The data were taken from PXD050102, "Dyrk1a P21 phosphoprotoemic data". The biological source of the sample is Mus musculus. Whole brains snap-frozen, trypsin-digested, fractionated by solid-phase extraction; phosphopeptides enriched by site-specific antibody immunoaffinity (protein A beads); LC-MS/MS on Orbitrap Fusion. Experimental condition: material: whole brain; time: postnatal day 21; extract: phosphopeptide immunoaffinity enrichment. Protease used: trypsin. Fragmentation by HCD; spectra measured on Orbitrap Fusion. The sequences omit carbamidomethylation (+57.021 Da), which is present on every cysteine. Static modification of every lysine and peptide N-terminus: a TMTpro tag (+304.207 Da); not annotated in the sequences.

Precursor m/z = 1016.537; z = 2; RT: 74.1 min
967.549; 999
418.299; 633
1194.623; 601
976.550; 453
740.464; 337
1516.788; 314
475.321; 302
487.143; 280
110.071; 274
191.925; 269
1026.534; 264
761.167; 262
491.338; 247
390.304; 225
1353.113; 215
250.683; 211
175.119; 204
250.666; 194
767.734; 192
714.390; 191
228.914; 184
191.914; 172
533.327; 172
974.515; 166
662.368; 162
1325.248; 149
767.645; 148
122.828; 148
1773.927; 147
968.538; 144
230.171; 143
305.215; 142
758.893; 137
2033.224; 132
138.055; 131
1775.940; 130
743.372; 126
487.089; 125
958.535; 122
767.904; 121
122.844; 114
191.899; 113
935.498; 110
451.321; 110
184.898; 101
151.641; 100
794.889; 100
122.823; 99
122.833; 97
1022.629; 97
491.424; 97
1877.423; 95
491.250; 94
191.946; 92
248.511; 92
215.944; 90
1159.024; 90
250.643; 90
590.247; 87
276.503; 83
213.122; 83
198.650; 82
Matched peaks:
y1: 175.119
y6: 714.390
y9: 1026.534
y11: 1194.623
b1: 418.299
b2: 475.321
b6: 935.498
y15-H3PO4: 1516.788
y15-H3PO4 2+: 758.893
b5-H3PO4: 740.464
a1: 390.304
p-H3PO4 2+: 967.549
tag ion: 305.215
Likeliest peptide: LGPVS[Phospho]PAPSQPNSQIR (prob. 90%)
Chemical formula: C79[13C]7H144N23[15N]2O29P; Intensity explained: 38%